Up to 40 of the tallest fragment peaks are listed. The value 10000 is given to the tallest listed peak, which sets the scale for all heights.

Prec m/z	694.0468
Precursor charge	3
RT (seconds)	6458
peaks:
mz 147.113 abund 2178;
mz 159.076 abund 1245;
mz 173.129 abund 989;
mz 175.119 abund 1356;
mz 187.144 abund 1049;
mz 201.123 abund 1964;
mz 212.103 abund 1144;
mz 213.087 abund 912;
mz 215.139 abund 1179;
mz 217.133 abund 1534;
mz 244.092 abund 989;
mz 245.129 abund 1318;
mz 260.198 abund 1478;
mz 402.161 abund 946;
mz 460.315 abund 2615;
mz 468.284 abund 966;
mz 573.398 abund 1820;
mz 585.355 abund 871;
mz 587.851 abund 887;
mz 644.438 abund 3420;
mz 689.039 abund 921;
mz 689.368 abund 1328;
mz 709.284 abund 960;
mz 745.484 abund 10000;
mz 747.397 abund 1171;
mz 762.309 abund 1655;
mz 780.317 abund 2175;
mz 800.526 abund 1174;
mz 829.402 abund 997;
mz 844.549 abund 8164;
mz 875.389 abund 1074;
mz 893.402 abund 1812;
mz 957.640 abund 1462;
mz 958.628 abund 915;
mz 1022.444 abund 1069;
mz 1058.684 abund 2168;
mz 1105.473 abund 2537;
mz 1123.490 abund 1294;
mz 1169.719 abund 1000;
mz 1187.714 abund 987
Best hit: ASAGDYGSAIETLVTAISLIK, high
Formula: C92H154N22O32
Bond coverage: 15 of 20
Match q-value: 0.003
Species: Homo sapiens
Termini: one end was not made by the enzyme
Order not fixed by the main ion series: A1-S2, A3-D5, Y6-S8
Ions assigned: y1+ (147.113), b2+ (159.076), int VT-CO (173.129), y3++ (187.144), int VT (201.123), b3-H2O+ (212.103), int TL (215.139), int AGD (244.092), y2+ (260.198), b5+ (402.161), y4+ (460.315), y5+ (573.398), y11-H2O++ (585.355), y6+ (644.438), b8+ (709.284), y7+ (745.484), b9-H2O+ (762.309), b9+ (780.317), y8+ (844.549), b10-H2O+ (875.389), b10+ (893.402), y9+ (957.640), b11+ (1022.444), y10+ (1058.684), b12-H2O+ (1105.473), b12+ (1123.490), y11-H2O+ (1169.719), y11+ (1187.714)

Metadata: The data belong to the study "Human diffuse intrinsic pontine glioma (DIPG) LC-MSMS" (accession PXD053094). Sample source (organism): Homo sapiens. Experimental condition: material: anti-Flag immunoprecipitate from whole-cell lysate; extract: Flag affinity pull-down, SDS-PAGE gel bands. The protein sample was treated with trypsin for digestion. Fragment spectra were generated by HCD and measured on Q Exactive HF.